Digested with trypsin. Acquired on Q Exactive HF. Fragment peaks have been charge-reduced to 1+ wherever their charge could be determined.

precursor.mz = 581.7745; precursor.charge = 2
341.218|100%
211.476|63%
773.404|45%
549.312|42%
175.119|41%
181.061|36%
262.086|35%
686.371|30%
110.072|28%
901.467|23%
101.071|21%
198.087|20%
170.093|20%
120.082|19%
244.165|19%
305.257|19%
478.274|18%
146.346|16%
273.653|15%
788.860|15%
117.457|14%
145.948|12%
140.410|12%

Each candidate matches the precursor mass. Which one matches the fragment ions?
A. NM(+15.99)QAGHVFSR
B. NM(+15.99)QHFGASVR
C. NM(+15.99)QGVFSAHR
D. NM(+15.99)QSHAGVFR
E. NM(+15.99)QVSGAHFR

NM(+15.99)QSHAGVFR, listed as D. In terms of matched b and y ions, the counts are 4 for A, 4 for B, 4 for C, 7 for D and 4 for E.

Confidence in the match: 99%
Peak assignments: 175.119 y1 +R | 478.274 y4 +GVF | 549.312 y5 +A | 686.371 y6 +H | 773.404 y7 +S | 901.467 y8 +Q | 262.086 b2 +NM(+15.99) | 198.087 b2-CH4SO | 101.071 imm. Q | 110.072 imm. H | 120.082 imm. F